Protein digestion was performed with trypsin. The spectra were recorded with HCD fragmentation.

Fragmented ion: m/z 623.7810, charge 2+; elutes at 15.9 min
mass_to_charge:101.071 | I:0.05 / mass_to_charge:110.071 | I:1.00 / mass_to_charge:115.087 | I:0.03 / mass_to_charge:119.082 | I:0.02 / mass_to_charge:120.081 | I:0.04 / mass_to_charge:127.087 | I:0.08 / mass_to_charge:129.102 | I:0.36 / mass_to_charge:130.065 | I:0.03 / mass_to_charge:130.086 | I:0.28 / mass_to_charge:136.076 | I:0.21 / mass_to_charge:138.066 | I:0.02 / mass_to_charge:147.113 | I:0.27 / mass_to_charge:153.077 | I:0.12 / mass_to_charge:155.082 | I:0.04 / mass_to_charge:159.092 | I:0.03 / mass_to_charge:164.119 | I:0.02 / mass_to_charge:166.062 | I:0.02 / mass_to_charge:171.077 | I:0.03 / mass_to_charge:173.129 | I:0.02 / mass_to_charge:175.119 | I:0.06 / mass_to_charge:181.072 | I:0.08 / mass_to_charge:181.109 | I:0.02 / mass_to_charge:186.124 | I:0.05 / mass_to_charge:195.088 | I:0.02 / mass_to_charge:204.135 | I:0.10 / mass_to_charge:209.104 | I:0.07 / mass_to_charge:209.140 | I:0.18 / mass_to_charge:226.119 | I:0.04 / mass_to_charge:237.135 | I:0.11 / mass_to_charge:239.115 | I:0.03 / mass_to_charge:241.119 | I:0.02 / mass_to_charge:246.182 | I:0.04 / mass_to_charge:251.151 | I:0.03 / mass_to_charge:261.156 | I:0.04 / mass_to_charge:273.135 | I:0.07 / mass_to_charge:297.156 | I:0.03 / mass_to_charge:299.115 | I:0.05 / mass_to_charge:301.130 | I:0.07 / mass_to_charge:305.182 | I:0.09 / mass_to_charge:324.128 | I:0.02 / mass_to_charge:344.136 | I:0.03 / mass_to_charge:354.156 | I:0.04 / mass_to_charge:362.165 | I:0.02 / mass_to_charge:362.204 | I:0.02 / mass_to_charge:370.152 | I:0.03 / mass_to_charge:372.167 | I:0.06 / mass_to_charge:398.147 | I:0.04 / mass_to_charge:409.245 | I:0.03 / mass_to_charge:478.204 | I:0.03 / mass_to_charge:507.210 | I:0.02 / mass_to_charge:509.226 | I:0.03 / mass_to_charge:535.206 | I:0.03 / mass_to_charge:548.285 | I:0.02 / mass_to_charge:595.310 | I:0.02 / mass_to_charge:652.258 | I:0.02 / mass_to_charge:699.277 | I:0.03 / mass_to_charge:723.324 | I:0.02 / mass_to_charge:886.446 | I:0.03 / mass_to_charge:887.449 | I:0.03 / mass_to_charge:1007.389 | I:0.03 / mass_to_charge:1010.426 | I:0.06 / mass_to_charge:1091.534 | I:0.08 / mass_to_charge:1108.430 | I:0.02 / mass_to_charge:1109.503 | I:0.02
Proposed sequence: HVSEMDWTNK
Reliability: very high
Share of listed intensity explained: 52% | Measured neutral mass: 1245.547 Da
Peak identities: 110.071 is imm. H, 129.102 is y1-H2O, 130.086 is y1-NH3, 147.113 is y1, 159.092 is imm. W, 209.140 is a2, 237.135 is b2, 261.156 is y2, 362.204 is y3, 548.285 is y4, 699.277 is b6, 1010.426 is y8, 1109.503 is y9